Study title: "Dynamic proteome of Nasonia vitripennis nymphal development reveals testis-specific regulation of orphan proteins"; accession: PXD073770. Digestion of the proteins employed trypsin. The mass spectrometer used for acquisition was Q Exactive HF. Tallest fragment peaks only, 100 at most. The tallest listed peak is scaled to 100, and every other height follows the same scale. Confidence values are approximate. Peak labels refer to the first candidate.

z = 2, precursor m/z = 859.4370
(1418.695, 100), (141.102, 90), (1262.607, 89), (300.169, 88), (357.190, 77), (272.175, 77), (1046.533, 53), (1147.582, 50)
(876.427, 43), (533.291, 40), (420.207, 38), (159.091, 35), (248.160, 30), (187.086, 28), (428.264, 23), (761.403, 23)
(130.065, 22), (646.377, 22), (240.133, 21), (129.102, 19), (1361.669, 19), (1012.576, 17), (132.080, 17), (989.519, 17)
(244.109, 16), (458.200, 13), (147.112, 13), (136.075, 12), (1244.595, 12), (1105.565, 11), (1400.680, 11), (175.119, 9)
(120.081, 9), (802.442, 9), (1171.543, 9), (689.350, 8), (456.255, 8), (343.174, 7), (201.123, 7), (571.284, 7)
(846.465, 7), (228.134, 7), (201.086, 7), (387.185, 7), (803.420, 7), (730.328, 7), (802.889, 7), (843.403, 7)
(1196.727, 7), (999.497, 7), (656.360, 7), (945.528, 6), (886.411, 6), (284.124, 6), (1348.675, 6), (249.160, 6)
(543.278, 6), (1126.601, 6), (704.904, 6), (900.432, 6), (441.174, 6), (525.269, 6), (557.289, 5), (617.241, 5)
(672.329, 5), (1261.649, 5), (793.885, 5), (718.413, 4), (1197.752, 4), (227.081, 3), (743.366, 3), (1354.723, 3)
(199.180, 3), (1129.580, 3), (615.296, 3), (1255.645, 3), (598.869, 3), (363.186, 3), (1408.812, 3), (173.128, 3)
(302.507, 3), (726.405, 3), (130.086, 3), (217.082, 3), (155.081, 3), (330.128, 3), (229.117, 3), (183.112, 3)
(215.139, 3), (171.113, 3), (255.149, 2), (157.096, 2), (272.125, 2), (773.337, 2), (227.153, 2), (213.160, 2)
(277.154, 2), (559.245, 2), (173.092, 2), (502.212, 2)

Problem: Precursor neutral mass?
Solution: The m/z less the proton mass (1.00728), all multiplied by 2, is 1716.859 Da.

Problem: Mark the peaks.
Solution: {"y(1)": 147.112, "y(2)": 248.160, "y(3)": 363.186, "y(4)": 420.207, "y(5)": 533.291, "y(6)": 646.377, "y(7)": 761.403, "y(8)": 876.427, "y(9)": 989.519, "y(10)": 1046.533, "y(11)": 1147.582, "y(12)": 1262.607, "y(13)": 1361.669, "y(14)": 1418.695, "y(15)++": 802.889, "b(2)": 300.169, "b(3)": 357.190, "b(4)": 456.255, "b(5)": 571.284, "b(6)": 672.329, "y(1)-H2O": 129.102, "y(1)-NH3": 130.086, "y(12)-H2O": 1244.595, "y(14)-H2O": 1400.680, "y(15)-H2O++": 793.885, "a(2)": 272.175, "a(4)": 428.264, "int GV": 157.096, "int GI": 171.113, "int ID-CO": 201.123, "int DT": 217.082, "int ID": 229.117, "int WG": 244.109, "int GVD": 272.125, "int WGV": 343.174, "int DTGI": 387.185, "int WGVD": 458.200, "imm. W": 159.091}

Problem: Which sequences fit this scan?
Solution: {"LWGVDTGIDDILGDTK": 0.99}

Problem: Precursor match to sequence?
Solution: theoretical_mz=859.4358; error=+1.4 ppm.

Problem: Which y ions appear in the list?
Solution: y1, y2, y3, y4, y5, y6, y7, y8, y9, y10, y11, y12, y13, y14 and y15.

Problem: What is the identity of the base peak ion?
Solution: Ion: y(14). m/z: 1418.695. Corresponds to the last 14 residues (GVDTGIDDILGDTK), charge 1+.